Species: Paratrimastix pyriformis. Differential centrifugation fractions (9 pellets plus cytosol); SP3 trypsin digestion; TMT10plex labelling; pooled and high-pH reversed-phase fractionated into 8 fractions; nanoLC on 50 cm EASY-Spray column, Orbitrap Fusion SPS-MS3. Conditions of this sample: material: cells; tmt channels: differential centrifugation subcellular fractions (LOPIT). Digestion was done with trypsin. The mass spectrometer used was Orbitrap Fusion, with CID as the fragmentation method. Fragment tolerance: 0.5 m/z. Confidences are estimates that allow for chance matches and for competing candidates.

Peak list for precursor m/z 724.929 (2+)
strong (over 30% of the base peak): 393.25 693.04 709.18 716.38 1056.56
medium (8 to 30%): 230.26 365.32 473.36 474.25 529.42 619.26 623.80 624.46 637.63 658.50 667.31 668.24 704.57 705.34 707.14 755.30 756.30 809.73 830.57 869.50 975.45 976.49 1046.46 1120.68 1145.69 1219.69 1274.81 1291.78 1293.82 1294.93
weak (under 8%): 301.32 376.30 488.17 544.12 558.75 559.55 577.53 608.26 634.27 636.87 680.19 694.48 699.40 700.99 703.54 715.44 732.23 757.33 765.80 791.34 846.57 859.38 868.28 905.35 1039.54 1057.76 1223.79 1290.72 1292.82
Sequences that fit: {"(tmt)-VAQ(deam)YVNAPK(tmt)": "95%"}
Theoretical neutral mass: 1447.8441 Da; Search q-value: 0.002; Species: Paratrimastix pyriformis; Observed mass: 1447.843 Da; Stretches of unproven order: A2-Q3, Y4-V5
Fragment ions: a1 301.32, y1 376.30, y2 473.36, b3 529.42, y4 658.50, precursor-H2O²⁺ 716.38, b5 791.34, b6 905.35, b7 976.49, b8-NH3 1056.56, b8-NH3 13C 1057.76, y8 1120.68